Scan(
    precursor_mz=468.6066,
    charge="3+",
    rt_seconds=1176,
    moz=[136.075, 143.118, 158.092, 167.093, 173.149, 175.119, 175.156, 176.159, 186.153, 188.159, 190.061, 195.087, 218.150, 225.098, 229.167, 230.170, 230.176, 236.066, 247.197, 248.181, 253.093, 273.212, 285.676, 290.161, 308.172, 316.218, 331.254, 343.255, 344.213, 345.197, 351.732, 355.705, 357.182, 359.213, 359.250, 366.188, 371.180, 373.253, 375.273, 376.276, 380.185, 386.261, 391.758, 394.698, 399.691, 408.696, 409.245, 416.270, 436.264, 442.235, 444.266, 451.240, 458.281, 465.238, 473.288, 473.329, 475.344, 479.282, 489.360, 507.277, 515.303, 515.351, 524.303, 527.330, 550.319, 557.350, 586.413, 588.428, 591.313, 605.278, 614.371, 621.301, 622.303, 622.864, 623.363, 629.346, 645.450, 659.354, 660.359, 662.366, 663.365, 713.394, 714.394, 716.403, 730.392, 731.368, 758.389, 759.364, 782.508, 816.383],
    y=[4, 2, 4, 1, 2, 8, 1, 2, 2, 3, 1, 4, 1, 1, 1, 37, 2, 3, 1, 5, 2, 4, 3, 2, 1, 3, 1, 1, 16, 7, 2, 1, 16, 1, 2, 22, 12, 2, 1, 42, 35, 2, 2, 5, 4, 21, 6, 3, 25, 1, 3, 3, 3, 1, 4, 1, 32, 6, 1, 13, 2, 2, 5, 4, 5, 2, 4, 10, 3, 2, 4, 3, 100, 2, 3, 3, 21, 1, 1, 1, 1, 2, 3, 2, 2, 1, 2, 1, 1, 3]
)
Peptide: (+229.16)-NYDHGLVK(+229.16), probability 99%
Molecular formula: C58[13C]8H104N14[15N]2O17; Calculated mass: 1402.7974 Da; Precursor mass error: +0.4 ppm; Bond coverage: 7 of 7; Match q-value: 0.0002; Protein: Ribonuclease L (2',5'-oligoisoadenylate synthetase-dependent) (Rnasel, A6ICV9); Neutral mass: 1402.798 Da
Annotation: y1 at 376.276 | y2 at 475.344 | y3 at 588.428 | y4 at 645.450 | y5 at 782.508 | y5++ at 391.758 | b1 at 344.213 | b2 at 507.277 | b3 at 622.303 | b4 at 759.364 | b4++ at 380.185 | b5 at 816.383 | b5++ at 408.696 | b6++ at 465.238 | y1-NH3 at 359.250 | b3-NH3 at 605.278 | b4-H2O++ at 371.180 | b5-H2O++ at 399.691 | a1 at 316.218 | a2 at 479.282 | a4 at 731.368 | int HG-CO at 167.093 | int HG at 195.087 | int DH-CO at 225.098 | int DH at 253.093 | int HGL at 308.172 | imm. Y at 136.075 | tag ion at 230.170

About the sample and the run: The origin of the sample is Rattus norvegicus. Digested with trypsin. The instrument was Orbitrap Fusion, and the fragmentation method was HCD.